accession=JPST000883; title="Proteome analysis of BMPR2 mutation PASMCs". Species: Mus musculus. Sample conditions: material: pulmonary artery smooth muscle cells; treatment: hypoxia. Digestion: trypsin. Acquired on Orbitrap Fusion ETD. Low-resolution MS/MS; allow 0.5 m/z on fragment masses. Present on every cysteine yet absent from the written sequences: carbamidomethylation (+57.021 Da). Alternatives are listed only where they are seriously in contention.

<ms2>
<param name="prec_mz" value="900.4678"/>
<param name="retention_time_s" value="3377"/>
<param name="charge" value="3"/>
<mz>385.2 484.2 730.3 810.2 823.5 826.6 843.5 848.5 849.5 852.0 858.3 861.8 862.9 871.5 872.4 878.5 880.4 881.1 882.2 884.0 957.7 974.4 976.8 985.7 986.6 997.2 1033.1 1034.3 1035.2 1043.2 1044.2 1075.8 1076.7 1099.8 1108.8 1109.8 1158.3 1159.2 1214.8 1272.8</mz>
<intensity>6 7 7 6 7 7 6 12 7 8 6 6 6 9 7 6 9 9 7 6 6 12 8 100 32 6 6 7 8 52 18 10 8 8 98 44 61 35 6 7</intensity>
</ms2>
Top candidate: GVDIVMDPLGGSDTAKGYHLLKPMGK [90%]
Precursor error: -0.2 ppm; Intensity explained: 57%; Bonds covered: 8 of 25; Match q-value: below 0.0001; Source protein: Synaptic vesicle membrane protein VAT-1 homolog (Vat1, Q62465); Protein positions: 269-294; Protein's organism: Mus musculus; Stretches of unproven order: G1-V2, P8-G11, S12-H19, L20-K26
Interpreted peaks:
823.5 y(15)²⁺
985.7 y(19)²⁺
1043.2 y(20)²⁺
1108.8 y(21)²⁺
1158.3 y(22)²⁺
1214.8 y(23)²⁺
848.5 y(24)³⁺
385.2 b(4)
484.2 b(5)
730.3 b(7)
957.7 b(19)²⁺
871.5 y(17)-H2O²⁺
1099.8 y(21)-H2O²⁺
852.0 y(16)²⁺ or b(25)³⁺